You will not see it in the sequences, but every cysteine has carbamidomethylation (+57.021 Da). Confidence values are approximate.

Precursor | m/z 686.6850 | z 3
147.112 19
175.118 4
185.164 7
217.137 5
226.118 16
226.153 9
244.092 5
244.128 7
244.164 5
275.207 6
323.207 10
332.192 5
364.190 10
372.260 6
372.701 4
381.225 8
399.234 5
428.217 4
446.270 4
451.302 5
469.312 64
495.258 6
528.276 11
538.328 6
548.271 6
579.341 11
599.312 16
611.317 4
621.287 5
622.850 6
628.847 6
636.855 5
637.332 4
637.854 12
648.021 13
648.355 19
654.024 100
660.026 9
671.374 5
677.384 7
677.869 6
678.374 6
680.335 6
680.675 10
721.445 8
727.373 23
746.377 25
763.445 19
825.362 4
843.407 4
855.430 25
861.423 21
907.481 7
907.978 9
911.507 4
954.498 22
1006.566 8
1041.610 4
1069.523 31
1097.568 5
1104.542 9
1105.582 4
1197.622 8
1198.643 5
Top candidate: RLEEAQQVDKPQS[+79.9663]PPKK
Chance of being right: 0.99
Runners-up: n/a
PTMs: phosphorylation on S13; Molecular formula: C85H145N26O31P; Monoisotopic mass: 2057.0307 Da; Explained intensity: 70%; Precursor neutral mass: 2057.033 Da
Labelled peaks:
- 147.112: y(1)
- 226.118: internal PQ
- 226.153: internal KP
- 244.128: internal DK
- 275.207: y(2)
- 323.207: internal PPK
- 364.190: b(6)++
- 372.260: y(3)
- 381.225: b(3)-H2O
- 399.234: b(3)
- 428.217: b(7)++
- 446.270: y(8)-H3PO4++
- 451.302: y(4)-H2O
- 469.312: y(4)
- 495.258: y(8)++
- 528.276: b(4)
- 538.328: y(5)-H3PO4
- 599.312: b(5)
- 654.024: parent-H3PO4+++
- 680.675: parent-H2O+++
- 727.373: b(6)
- 763.445: y(7)-H3PO4
- 843.407: y(7)-H2O
- 855.430: b(7)
- 861.423: y(7)
- 907.481: b(16)-H3PO4++
- 907.978: b(16)-H3PO4++ isotope
- 954.498: b(8)
- 1006.566: y(9)-H3PO4
- 1069.523: b(9)
- 1104.542: y(9)
- 1197.622: b(10)
- 1198.643: b(10) isotope

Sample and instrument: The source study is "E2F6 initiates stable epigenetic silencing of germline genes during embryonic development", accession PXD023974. In terms of species, the sample is from Mus musculus. Recorded for this sample: strain: E14TG2a embryonic stem cells; material: nuclear extract; genotype: 3xHA-E2F6 expressing; treatment: anti-HA immunoprecipitation. Measured on Q Exactive Plus.